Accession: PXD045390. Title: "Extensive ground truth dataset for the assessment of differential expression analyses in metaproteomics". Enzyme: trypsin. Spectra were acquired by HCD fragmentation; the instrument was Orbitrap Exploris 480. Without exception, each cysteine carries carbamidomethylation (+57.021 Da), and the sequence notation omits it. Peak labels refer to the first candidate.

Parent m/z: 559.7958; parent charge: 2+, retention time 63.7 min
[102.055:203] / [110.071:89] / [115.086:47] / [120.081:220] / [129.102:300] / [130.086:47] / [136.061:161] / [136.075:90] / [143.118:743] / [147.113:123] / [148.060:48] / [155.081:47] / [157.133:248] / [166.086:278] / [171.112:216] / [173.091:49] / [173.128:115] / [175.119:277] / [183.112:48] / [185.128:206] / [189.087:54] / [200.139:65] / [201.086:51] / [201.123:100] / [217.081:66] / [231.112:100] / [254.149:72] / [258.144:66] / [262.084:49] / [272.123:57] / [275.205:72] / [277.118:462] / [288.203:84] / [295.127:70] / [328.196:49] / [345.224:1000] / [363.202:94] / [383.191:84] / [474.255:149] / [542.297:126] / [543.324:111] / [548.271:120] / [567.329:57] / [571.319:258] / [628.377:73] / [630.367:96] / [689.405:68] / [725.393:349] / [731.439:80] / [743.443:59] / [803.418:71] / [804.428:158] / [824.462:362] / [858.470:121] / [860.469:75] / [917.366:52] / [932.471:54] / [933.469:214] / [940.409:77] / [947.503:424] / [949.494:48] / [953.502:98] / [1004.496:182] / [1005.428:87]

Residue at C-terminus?
Phenylalanine, symbol F.

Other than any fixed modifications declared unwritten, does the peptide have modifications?
No reportable modification.

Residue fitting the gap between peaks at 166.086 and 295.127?
The spacing of 129.041 matches glutamate (E), whose residue mass is 129.043.

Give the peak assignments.
102.055 [imm. E] | 120.081 [imm. F] | 166.086 [y1] | 254.149 [int PGV] | 258.144 [b3] | 277.118 [y2-H2O] | 295.127 [y2] | 363.202 [b8^2+] | 383.191 [int PGVE] | 548.271 [y5] | 571.319 [b6] | 725.393 [b8] | 824.462 [b9] | 953.502 [b10]

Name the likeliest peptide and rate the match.
#1 SGIKGQPGVEF, firm, 99%
Likely co-fragmented peptide: NM[+15.9949]DLSPTGIR, 2+, precursor 560.27. Ions: 175.119 [y1] | 262.084 [b2] | 288.203 [y2] | 345.224 [y3] | 543.324 [y5] | 743.443 [y7] | 858.470 [y8]